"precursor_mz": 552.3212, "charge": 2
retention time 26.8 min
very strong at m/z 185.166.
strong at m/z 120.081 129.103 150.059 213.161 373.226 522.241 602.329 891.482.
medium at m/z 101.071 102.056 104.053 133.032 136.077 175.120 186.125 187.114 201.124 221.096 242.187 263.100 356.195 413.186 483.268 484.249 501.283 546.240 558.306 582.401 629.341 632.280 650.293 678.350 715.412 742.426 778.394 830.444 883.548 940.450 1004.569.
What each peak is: 101.071 -> imm. Q, 104.053 -> imm. M, 120.081 -> imm. F, 150.059 -> y1, 185.166 -> a2, 213.161 -> b2, 221.096 -> y2, 242.187 -> int(LK), 501.283 -> int(KQPF), 522.241 -> y5, 582.401 -> b5, 650.293 -> y6, 778.394 -> y7, 883.548 -> b8, 891.482 -> y8, 1004.569 -> y9
Candidate: VILKQPFGAM
Confidence in the match: very strong, 99%
Chemical formula: C52H86N12O12S
Precursor error: +6.3 ppm
Backbone bonds with an ion: 7 of 9
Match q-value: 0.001
Species: Acididesulfobacillus acetoxydans

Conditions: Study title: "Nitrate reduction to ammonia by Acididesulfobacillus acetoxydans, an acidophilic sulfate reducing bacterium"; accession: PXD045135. The sample was taken from Acididesulfobacillus acetoxydans. Sample details: strain: DSM 29876; material: cells; medium: anoxic basal medium with glycerol and yeast extract; time: mid-exponential phase; treatment: nitrate as electron acceptor (20 mM nitrate). Peptides were generated by digestion with trypsin. Measured on Orbitrap Exploris 480 (HCD).